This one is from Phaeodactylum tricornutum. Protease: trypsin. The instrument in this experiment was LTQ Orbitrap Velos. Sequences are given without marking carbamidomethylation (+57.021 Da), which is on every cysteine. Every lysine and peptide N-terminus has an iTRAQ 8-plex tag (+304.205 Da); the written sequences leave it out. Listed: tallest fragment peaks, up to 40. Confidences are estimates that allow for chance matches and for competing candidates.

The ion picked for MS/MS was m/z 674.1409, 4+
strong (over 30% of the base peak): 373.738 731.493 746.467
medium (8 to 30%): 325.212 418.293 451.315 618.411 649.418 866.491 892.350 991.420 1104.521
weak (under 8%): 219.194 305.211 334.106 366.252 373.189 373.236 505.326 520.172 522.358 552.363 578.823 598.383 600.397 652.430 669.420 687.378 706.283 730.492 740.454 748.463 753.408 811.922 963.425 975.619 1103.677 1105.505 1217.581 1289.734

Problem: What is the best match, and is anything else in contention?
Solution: ISLIPFQGEM[Oxidation]ADVLLPPTK
Estimated confidence: high

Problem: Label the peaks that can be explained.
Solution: 305.211 intact tag, 325.212 y3²⁺, 334.106 internal-GEM[Oxidation], 373.738 y4²⁺, 418.293 b1, 451.315 y1, 505.326 b2, 552.363 y2, 600.397 b3-H2O, 618.411 b3, 649.418 y3, 706.283 internal-PFQGEM[Oxidation], 731.493 b4, 746.467 y4, 975.619 b6, 1103.677 b7, 1289.734 b9

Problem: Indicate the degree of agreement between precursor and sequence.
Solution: The calculated m/z is 674.1406, so the error is +0.4 ppm.

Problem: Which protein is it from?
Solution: Mg-protoporphyrin IX chelatase (PHATRDRAFT_50740, B7FTA2), residues 629 to 647.